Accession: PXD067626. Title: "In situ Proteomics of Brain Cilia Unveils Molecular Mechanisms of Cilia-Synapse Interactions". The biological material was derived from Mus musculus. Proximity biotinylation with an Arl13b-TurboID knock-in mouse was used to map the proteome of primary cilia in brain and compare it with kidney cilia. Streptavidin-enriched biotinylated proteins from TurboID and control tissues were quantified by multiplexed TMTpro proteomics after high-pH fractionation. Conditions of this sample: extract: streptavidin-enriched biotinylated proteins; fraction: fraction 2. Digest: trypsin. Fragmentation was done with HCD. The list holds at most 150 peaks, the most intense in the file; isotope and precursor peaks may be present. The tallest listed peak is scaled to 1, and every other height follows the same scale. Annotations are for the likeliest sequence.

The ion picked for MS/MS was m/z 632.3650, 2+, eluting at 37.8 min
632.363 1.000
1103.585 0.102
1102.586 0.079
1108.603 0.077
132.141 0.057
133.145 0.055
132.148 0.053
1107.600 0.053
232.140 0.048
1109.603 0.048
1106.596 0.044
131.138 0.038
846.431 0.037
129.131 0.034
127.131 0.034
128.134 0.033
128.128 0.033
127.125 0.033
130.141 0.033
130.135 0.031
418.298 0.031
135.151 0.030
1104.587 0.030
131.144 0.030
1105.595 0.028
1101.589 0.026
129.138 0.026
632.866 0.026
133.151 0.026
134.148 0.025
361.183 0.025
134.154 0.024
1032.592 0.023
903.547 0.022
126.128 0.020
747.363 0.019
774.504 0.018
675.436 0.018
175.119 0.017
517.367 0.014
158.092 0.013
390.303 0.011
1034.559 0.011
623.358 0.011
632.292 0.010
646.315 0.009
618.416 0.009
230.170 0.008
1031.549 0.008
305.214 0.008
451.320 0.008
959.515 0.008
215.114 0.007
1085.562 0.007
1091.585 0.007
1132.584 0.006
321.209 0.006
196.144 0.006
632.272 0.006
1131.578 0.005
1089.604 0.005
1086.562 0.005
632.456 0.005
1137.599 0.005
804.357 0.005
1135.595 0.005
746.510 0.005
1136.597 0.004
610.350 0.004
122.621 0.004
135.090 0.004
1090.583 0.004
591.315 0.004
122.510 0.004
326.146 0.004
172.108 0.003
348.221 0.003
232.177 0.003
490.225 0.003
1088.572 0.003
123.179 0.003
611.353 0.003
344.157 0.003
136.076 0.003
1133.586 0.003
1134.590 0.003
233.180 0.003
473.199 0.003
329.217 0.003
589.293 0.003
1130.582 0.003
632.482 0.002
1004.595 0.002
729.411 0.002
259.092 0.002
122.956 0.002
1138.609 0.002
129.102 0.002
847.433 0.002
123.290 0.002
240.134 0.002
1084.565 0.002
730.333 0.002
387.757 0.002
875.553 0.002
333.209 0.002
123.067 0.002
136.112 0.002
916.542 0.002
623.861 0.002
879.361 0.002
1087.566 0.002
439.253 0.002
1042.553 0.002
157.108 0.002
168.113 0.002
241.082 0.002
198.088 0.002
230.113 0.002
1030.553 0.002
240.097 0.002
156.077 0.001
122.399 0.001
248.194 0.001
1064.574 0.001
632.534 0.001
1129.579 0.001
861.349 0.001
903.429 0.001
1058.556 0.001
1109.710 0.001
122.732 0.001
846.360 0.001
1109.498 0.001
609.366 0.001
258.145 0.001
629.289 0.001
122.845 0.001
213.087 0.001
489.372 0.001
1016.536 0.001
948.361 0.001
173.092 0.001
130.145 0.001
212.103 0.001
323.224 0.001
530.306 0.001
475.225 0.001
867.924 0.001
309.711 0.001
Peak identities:
mz,ion
175.12,y1
232.14,y2
361.18,y3
490.23,y4
589.29,y5
646.32,y6
747.36,y7
846.43,y8
418.30,b1
517.37,b2
618.42,b3
675.44,b4
774.50,b5
903.55,b6
1032.59,b7
1089.60,b8
157.11,y1-H2O
158.09,y1-NH3
215.11,y2-NH3
344.16,y3-NH3
473.20,y4-NH3
629.29,y6-NH3
730.33,y7-NH3
390.30,a1
489.37,a2
746.51,a5
875.55,a6
1004.60,a7
623.36,precursor-H2O++
632.36,precursor++
240.13,int(VTG-H2O)
258.15,int(VTG)
305.21,cleaved tag
126.13,reporter ion
127.13,reporter ion
127.13,reporter ion
128.13,reporter ion
128.13,reporter ion
129.13,reporter ion
129.14,reporter ion
130.14,reporter ion
130.14,reporter ion
130.15,reporter ion
131.14,reporter ion
131.14,reporter ion
132.14,reporter ion
132.15,reporter ion
133.15,reporter ion
133.15,reporter ion
134.15,reporter ion
134.15,reporter ion
135.15,reporter ion
623.86,precursor-H2O++ iso1
847.43,y8 iso1
Ranked matches:
1. [+304.2071]-IVTGVEEGR (confidence 99%)
Modifications: a TMTpro tag on the N-terminus | Formula: C48[13C]7H95N13[15N]2O18 | Calculated monoisotopic mass: 1262.7155 Da | Error: -0.0 ppm | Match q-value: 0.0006 | Cleavage: one end was not made by the enzyme | Residues the ladder does not order: none